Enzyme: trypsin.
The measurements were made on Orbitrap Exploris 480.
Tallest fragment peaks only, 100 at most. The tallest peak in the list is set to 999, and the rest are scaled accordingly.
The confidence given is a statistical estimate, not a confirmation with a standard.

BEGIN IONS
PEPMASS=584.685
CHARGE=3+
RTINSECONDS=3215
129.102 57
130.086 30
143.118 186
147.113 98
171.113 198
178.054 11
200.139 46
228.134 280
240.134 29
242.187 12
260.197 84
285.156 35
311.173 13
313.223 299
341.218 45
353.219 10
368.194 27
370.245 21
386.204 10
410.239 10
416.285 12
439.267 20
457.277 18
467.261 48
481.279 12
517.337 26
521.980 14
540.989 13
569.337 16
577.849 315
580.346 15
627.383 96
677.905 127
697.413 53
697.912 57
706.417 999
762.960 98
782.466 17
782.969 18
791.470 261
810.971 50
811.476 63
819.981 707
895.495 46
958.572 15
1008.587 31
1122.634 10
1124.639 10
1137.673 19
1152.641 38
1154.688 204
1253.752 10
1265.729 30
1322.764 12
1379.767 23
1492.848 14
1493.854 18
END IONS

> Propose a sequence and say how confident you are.
IGGIGTVPVGRVETGVLK
Confidence in the match: 0.99
Alternative assignments: none close

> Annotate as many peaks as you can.
706.417,y14²⁺
819.981,y17²⁺
577.849,y11²⁺
313.223,a4
228.134,b3
791.470,y16²⁺
1154.688,y11
171.113,b2
143.118,a2
677.905,y13²⁺
147.113,y1
762.960,y15²⁺
627.383,y12²⁺
260.197,y2
811.476,y17-H2O²⁺ 13C
129.102,y1-H2O
697.912,y14-H2O²⁺ 13C
697.413,y14-H2O²⁺
810.971,y17-H2O²⁺
200.139,a3
341.218,b4
285.156,internal GGIG
130.086,y1-NH3
517.337,y5
1137.673,y11-NH3
782.969,y16-H2O²⁺ 13C
1493.854,b16 13C
782.466,y16-H2O²⁺
569.337,y11-NH3²⁺
580.346,b7-H2O
958.572,y9
1492.848,b16
242.187,y2-H2O
481.279,b6-H2O
416.285,y4
353.219,internal VPVG
1253.752,y12

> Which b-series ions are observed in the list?
b2, b3, b4 and b16.

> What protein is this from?
Elongation factor 1-alpha 1 (EEF1A1, P68104), residues 256 to 273 (not unique: other genes encoding it, 1).